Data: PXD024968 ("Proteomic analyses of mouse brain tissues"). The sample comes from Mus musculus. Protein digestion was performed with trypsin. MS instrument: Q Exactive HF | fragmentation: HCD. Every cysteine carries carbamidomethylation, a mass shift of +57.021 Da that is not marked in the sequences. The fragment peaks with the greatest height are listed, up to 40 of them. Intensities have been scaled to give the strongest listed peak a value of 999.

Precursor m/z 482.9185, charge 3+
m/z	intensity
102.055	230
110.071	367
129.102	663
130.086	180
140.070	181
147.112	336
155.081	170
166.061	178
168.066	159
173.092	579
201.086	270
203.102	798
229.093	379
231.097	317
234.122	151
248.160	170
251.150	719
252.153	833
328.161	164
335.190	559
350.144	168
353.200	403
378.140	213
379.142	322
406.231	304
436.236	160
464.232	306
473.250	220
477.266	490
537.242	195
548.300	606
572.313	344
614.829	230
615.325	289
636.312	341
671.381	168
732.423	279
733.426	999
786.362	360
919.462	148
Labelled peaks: y1 +K = 147.112 | y2 +T = 248.160 | y3 +S = 335.190 | y4 +A = 406.231 | y5 +A = 477.266 | y6 +A = 548.300 | y9 +EEI = 919.462 | b2 +AE = 201.086 | b7 = 786.362 | y1-H2O = 129.102 | y1-NH3 = 130.086 | y12-H2O++ = 614.829 | y12-NH3++ = 615.325 | a2 = 173.092 | E immonium = 102.055
Ranked matches:
- AEQAKEEIAAASTK, probability 99%
Formula: C60H103N17O24 | Monoisotopic mass: 1445.7362 Da | Bond coverage: 9 of 13 | Measured neutral mass: 1445.734 Da | Residues the ladder does not order: A1-E2, Q3-K5